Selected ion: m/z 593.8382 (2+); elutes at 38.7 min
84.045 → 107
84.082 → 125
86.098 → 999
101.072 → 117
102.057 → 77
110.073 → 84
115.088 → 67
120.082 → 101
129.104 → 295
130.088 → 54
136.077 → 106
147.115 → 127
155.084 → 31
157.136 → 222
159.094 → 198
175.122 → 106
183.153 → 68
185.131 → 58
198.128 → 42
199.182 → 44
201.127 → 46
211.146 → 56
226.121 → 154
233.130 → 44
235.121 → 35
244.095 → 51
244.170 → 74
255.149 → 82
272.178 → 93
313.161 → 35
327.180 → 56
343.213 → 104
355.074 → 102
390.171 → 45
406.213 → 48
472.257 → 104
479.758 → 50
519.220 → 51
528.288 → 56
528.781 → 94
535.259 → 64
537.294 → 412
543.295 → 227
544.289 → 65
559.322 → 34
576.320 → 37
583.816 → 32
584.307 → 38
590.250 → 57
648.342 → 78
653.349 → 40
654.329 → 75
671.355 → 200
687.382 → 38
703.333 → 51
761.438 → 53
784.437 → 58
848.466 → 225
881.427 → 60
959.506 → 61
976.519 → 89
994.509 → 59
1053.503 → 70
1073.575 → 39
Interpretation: IPQSIIEC[+57.0215]VK
How sure: high
Modified residues: carbamidomethylation on C8 | Chemical formula: C52H91N13O16S | Calculated mass: 1185.6427 Da | Error: +16.1 ppm | Intensity explained: 50% | Bonds covered: 8 of 9 | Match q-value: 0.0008 | Observed mass: 1185.662 Da | Order taken from the database: C8-V9
Fragment annotation: 84.045 is imm E-H2O, 84.082 is imm K-NH3, 86.098 is imm L/I, 101.072 is imm Q, 102.057 is imm E, 129.104 is y1-H2O, 130.088 is y1-NH3, 147.115 is y1, 183.153 is a2, 211.146 is b2, 406.213 is y3, 479.758 is y8-H2O(2+), 528.288 is y9-H2O(2+), 528.781 is y9-NH3(2+), 535.259 is y4, 537.294 is y9(2+), 648.342 is y5, 761.438 is y6, 848.466 is y7, 959.506 is y8-NH3, 976.519 is y8, 1073.575 is y9

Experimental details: The sample originates from Homo sapiens. The sample: strain: HK-2; material: cells; treatment: sodium oxalate. Proteins were subjected to digestion with trypsin. Recorded with HCD fragmentation (instrument: Q Exactive).